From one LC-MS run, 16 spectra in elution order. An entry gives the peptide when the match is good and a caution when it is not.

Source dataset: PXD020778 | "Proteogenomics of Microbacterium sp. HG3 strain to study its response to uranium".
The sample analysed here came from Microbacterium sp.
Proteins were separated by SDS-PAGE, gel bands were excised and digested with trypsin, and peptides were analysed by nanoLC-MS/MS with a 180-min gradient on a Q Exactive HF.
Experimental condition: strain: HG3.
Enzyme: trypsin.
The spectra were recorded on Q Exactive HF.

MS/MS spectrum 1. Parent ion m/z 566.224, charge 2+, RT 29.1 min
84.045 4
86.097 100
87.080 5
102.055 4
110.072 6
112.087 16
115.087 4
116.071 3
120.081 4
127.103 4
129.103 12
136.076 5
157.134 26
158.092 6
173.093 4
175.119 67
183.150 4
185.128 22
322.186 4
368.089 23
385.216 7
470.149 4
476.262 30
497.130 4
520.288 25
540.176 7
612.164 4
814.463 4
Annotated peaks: nothing assigned
Proposed sequence: none found

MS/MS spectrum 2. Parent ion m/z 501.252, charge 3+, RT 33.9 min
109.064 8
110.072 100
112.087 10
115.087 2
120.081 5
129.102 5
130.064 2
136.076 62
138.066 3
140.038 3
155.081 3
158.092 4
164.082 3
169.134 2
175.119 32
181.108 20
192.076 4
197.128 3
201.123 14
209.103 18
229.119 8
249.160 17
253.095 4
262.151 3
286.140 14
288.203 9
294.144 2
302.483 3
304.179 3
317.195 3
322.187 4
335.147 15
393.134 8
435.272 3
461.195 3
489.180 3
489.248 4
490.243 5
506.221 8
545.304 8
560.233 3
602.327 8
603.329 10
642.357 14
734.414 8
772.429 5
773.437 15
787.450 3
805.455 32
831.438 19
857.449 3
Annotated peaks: nothing assigned
Proposed sequence: none found

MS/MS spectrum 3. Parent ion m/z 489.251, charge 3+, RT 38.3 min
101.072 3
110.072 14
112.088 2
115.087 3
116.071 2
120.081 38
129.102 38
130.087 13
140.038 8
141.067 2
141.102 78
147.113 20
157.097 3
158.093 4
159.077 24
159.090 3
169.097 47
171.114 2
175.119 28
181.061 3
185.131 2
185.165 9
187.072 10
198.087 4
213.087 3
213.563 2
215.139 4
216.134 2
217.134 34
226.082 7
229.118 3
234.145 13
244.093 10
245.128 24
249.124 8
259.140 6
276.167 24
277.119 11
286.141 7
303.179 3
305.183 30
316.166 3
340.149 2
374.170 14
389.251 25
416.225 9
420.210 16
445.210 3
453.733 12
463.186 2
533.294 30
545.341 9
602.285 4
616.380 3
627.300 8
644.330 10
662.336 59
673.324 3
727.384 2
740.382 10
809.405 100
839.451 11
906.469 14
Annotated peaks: nothing assigned
Proposed sequence: not identified
Part of the spectrum fits: APFEIDASK/2 at m/z 489.25, with 147.113 (y1), 169.097 (b2), 234.145 (y2), 305.183 (y3), 316.166 (b3), 420.210 (y4), 445.210 (b4), 533.294 (y5), 662.336 (y6), 673.324 (b6), 809.405 (y7)

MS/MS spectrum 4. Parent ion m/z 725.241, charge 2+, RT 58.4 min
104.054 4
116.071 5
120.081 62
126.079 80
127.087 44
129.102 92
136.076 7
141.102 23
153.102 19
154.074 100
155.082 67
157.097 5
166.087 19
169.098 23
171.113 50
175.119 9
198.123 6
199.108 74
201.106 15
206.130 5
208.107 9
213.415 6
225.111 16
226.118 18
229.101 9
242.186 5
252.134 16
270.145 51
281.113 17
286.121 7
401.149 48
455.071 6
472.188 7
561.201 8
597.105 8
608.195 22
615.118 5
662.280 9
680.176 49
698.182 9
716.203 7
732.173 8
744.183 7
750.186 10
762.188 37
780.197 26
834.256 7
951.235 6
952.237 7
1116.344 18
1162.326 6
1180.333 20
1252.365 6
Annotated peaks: nothing assigned
Proposed sequence: none found

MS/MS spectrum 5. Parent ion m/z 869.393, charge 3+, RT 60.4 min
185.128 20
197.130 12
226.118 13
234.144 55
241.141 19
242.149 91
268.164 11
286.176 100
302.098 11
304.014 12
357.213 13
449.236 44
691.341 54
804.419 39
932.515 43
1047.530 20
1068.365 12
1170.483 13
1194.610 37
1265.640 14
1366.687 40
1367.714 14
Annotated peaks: nothing assigned
Proposed sequence: unidentified

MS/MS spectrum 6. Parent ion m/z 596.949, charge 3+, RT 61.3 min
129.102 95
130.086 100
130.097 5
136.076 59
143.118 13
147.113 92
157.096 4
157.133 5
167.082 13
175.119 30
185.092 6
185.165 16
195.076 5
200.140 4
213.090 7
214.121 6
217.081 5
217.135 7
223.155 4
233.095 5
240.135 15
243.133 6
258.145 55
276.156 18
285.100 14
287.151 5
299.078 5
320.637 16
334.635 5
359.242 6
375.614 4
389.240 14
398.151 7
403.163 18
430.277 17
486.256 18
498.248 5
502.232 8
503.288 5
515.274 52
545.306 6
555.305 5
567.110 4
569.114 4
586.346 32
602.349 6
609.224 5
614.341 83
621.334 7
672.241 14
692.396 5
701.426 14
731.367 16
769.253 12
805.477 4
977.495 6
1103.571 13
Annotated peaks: nothing assigned
Proposed sequence: unassigned

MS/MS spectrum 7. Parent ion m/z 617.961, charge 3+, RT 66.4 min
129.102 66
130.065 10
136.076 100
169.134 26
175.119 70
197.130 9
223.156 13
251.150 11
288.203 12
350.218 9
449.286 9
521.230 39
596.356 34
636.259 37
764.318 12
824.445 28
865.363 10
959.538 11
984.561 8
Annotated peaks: nothing assigned
Proposed sequence: no reliable match

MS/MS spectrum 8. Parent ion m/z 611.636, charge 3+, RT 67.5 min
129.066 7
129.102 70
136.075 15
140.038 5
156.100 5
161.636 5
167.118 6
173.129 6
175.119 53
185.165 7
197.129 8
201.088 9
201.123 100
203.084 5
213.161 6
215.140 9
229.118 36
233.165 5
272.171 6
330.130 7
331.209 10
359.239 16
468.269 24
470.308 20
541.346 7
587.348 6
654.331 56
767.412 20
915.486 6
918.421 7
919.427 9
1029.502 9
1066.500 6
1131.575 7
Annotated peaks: nothing assigned
Proposed sequence: unidentified

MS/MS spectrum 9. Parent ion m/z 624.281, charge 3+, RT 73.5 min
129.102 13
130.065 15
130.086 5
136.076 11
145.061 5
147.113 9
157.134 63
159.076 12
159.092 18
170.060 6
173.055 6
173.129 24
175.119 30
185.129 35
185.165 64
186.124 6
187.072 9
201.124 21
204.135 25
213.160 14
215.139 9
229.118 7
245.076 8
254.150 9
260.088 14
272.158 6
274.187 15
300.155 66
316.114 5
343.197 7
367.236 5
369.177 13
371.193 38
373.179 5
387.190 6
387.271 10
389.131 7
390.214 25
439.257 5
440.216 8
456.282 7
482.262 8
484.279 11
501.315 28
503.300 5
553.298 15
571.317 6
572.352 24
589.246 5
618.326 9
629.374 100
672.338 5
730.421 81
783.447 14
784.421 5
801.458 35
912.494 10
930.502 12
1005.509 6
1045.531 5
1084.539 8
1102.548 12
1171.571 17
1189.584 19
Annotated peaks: nothing assigned
Proposed sequence: no reliable match
Part of the spectrum fits: ALDALSLSGDEATGANIVR/3 at m/z 624.99, with 175.119 (y1), 185.129 (b2), 274.187 (y2), 300.155 (b3), 371.193 (b4), 387.271 (y3), 484.279 (b5), 501.315 (y4), 572.352 (y5), 629.374 (y6), 730.421 (y7), 801.458 (y8), 930.502 (y9), 1045.531 (y10), 1102.548 (y11), 1189.584 (y12)

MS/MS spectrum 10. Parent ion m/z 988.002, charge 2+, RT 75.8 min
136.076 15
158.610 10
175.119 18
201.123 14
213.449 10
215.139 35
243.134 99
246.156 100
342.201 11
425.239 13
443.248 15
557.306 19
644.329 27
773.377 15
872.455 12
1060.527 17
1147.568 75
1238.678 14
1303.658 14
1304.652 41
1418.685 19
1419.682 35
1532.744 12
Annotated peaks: nothing assigned
Proposed sequence: no confident match

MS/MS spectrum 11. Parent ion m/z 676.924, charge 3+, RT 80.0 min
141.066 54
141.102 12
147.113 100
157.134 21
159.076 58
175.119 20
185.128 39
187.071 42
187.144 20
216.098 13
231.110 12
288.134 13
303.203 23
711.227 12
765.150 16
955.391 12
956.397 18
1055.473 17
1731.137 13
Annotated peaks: nothing assigned
Proposed sequence: unknown

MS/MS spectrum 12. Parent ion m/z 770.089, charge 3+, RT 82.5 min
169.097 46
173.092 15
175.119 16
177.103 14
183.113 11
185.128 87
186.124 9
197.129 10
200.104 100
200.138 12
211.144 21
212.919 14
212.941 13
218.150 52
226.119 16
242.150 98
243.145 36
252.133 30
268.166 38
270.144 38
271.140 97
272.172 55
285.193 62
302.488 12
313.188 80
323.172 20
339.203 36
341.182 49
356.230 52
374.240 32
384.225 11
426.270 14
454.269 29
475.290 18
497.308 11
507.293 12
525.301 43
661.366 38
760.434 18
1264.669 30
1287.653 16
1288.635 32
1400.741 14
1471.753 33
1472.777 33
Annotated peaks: nothing assigned
Proposed sequence: none found

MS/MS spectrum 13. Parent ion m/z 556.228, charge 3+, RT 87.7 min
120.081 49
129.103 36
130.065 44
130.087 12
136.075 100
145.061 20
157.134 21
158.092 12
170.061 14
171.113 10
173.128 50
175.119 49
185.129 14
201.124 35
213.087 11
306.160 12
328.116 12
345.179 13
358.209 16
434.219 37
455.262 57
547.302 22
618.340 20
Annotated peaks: nothing assigned
Proposed sequence: no reliable match

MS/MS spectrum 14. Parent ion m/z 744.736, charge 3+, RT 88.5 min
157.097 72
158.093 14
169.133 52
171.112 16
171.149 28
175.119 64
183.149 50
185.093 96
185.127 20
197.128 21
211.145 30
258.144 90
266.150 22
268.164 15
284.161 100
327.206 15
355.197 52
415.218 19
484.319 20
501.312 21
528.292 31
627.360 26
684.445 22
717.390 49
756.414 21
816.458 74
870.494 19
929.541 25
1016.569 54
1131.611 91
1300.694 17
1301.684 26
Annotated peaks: nothing assigned
Proposed sequence: no reliable match
Part of the spectrum fits: SPVAPLPMHGFNLLEVGPAGAR/3 at m/z 744.07, with 175.119 (y1), 185.093 (b2), 284.161 (b3), 355.197 (b4), 528.292 (y6), 627.360 (y7), 1300.694 (y13)

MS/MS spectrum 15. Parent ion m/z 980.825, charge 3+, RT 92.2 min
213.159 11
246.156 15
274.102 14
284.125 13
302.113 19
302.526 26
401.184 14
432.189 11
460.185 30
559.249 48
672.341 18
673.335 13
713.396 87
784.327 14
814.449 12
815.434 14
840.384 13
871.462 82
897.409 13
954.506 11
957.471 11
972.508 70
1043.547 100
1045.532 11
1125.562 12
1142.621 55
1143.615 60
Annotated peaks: nothing assigned
Proposed sequence: not identified
Part of the spectrum fits: SADWVIDLGPEGGSGGGQIVATGTPEQIAR/3 at m/z 980.15, with 246.156 (y2), 274.102 (b3), 460.185 (b4), 559.249 (b5), 713.396 (y6), 871.462 (y8), 957.471 (b9), 972.508 (y9), 1043.547 (y10), 1142.621 (y11)

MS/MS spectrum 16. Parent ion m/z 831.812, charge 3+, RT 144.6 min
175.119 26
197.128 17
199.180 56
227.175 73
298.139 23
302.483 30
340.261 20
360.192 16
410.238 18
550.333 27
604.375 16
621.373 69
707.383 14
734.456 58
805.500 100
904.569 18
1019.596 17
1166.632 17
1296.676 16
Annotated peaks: nothing assigned
Proposed sequence: unknown